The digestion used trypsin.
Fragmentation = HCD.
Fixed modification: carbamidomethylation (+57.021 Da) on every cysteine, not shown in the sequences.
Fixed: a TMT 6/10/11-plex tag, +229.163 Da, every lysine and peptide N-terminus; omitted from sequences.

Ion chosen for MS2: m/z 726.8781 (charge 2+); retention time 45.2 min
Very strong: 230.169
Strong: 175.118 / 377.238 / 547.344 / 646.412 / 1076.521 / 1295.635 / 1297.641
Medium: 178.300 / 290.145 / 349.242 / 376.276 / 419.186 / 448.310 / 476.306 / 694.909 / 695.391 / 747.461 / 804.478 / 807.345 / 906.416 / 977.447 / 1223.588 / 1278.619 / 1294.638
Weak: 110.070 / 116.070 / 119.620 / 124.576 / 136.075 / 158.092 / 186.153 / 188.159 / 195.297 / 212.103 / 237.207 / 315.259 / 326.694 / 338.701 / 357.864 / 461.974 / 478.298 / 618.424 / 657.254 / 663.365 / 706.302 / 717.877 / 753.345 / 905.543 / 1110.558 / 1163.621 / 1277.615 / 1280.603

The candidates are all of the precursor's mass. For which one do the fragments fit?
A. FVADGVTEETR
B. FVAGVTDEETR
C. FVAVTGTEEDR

Choice C (FVAVTGTEEDR). Count the b and y ions that match: 8 for A, 9 for B and 16 for C.

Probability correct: 0.99
Explained peaks: tag ion = 230.169, y1 = 175.118, b1 = 377.238, b3 = 547.344, y10 = 1076.521, b4 = 646.412, y9 = 977.447, b2 = 476.306, y2 = 290.145, a1 = 349.242, b10 = 1278.619, y3 = 419.186, y8 = 906.416, y7 = 807.345, a2 = 448.310, b6 = 804.478, b5 = 747.461, prec-H2O^2 = 717.877, y1-NH3 = 158.092, b9 = 1163.621, y6 = 706.302